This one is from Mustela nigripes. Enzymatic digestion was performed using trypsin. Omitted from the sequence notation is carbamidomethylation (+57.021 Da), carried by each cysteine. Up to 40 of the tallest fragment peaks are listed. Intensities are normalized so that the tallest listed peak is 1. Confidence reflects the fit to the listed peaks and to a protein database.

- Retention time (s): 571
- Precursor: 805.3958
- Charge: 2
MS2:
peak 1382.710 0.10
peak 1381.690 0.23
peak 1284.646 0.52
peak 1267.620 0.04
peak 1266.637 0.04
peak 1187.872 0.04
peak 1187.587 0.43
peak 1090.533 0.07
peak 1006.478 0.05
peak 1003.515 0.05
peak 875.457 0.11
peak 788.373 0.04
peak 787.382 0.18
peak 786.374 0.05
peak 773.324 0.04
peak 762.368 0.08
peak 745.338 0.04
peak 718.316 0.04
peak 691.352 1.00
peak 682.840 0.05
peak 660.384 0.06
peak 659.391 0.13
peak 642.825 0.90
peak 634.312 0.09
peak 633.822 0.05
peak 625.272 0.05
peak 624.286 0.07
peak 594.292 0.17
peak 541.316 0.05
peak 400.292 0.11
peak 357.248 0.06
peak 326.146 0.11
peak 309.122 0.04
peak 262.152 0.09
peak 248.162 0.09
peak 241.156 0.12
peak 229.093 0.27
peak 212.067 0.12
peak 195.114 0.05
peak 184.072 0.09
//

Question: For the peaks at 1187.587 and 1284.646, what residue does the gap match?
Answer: gap=97.059; residue=proline (P); residue mass=97.053

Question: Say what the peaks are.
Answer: 195.114 is int PP; 212.067 is b2-NH3; 229.093 is b2; 248.162 is y2; 309.122 is b3-NH3; 326.146 is b3; 594.292 is y10++; 633.822 is y11-H2O++; 634.312 is y5; 642.825 is y11++; 682.840 is y12-NH3++; 691.352 is y12++; 718.316 is b7-NH3; 745.338 is y6-NH3; 762.368 is y6; 875.457 is y7; 1003.515 is y8; 1090.533 is y9; 1187.587 is y10; 1266.637 is y11-H2O; 1267.620 is y11-NH3; 1284.646 is y11; 1381.690 is y12

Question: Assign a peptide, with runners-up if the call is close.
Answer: NNPPPSQLQEEQTK, probability 99%

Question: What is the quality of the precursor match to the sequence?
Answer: The calculated value is m/z 805.3945, and the resulting error is +1.7 ppm.

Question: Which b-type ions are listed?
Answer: b2 and b3.

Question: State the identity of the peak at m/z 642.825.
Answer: The m/z 642.825 peak is y11++, meaning the last 11 residues (PPSQLQEEQTK), charge 2+.